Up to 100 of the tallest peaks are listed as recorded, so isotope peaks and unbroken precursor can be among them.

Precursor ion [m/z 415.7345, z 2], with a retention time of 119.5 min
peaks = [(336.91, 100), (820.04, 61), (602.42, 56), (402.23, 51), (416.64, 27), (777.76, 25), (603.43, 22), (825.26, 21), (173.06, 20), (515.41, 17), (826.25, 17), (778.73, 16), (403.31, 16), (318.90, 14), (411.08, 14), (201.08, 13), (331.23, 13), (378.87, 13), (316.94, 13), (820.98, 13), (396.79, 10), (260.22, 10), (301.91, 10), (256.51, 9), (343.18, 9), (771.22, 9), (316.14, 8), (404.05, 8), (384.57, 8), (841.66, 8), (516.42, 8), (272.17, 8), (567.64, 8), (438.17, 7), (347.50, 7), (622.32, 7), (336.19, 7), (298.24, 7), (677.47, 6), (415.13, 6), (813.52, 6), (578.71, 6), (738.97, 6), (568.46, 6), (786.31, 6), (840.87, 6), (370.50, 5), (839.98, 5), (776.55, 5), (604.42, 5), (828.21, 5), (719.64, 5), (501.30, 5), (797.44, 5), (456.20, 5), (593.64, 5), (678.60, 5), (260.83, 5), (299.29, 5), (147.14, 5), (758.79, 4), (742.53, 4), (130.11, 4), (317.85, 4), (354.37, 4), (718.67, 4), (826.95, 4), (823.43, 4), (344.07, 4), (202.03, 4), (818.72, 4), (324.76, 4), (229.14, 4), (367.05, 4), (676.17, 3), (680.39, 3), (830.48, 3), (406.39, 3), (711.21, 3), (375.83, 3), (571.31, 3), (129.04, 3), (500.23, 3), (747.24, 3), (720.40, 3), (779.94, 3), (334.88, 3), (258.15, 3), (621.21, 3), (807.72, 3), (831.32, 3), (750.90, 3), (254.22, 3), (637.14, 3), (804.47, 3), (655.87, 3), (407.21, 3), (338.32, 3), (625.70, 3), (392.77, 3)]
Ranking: {"DISLAALQ": "very strong"}
Chemical formula: C36H63N9O13; Share of listed intensity explained: 25%; From protein: mRNA-decapping enzyme 1B (DCP1B, Q8IZD4); Protein's organism: Homo sapiens; Neutral mass: 829.454 Da; Termini: one end was not made by the enzyme; Order not shown by the fragments: D1-I2
Fragment annotation:
130.11,y1-NH3
147.14,y1
201.08,a2
229.14,b2
260.22,y2
298.24,b3-H2O
316.14,b3
331.23,y3
402.23,y4
403.31,y4 M+1
500.23,b5
515.41,y5
516.42,y5 M+1
571.31,b6
602.42,y6
603.43,y6 M+1

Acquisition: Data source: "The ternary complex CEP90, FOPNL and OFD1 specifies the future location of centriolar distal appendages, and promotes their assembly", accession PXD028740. Sample species: Homo sapiens. For digestion, trypsin was used. The spectra come from Orbitrap Fusion, and fragmentation was by CID. Fragment masses are of low resolution, good to about 0.5 m/z.